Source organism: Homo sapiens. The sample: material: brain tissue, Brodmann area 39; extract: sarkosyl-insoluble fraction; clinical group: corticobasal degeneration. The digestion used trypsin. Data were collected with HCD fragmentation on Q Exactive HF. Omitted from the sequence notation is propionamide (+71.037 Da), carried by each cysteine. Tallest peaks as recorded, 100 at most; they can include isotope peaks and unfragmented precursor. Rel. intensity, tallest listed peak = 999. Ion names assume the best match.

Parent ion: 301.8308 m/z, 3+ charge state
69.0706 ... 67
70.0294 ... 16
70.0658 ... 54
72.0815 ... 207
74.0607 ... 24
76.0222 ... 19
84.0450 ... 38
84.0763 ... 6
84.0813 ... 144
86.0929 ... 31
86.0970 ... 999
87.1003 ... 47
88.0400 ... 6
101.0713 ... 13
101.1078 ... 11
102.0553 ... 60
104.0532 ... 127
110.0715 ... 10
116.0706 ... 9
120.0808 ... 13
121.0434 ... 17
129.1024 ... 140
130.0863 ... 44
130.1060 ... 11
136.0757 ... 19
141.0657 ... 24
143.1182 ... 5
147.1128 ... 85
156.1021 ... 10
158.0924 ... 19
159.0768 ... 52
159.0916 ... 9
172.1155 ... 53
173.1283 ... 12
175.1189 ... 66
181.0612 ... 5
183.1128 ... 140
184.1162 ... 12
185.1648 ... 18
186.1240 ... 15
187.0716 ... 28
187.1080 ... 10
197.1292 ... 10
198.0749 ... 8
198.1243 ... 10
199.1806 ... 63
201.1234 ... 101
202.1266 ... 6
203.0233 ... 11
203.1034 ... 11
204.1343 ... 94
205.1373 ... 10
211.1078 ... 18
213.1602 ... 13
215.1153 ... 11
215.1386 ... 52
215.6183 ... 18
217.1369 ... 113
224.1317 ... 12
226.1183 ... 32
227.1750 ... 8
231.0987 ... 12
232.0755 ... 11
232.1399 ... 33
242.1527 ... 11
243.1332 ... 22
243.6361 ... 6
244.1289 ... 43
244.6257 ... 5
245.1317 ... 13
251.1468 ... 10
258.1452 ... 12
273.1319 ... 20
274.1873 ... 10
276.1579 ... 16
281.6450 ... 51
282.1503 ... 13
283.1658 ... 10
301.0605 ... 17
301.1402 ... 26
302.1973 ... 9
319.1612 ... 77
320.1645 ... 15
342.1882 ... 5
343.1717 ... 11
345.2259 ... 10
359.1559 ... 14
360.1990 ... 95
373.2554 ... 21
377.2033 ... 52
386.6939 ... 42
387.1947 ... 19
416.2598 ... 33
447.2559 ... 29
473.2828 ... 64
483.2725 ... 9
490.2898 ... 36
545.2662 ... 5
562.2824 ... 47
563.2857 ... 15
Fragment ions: y1 +K (147.1128) | y1^2 (74.0607) | y2 +G (204.1343) | y3 +N(deam) (319.1612) | y4 +K (447.2559) | y4^2 (224.1317) | y5 +D (562.2824) | y5^2 (281.6450) | b2 +IE (243.1332) | y1-18 (129.1024) | y1-17 (130.0863) | y2-18 (186.1240) | y2-17 (187.1080) | y4-17^2 (215.6183) | y5-17^2 (273.1319) | y7-18^2 (386.6939) | a2 (215.1386) | int DK (244.1289) | int DKN(deam) (359.1559) | V immonium (72.0815) | E-18 immonium (84.0450) | K-17 immonium (84.0813) | L/I immonium (86.0970) | D immonium (88.0400) | K immonium (101.1078) | E immonium (102.0553) | L/I immonium M+1 (87.1003) | y1-18 M+1 (130.1060) | y2 M+1 (205.1373) | int DK M+1 (245.1317) | y3 M+1 (320.1645) | y7-18^2 M+1 (387.1947) | y5 M+1 (563.2857)
Assignment: IEVDKN(deam)GK
Conf.: firm
Modified residues: deamidation on N6 | Elemental formula: C38H66N10O15 | Calculated monoisotopic mass: 902.4709 Da | Matched intensity: 57% | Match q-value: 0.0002 | Protein: Versican core protein (VCAN, P13611)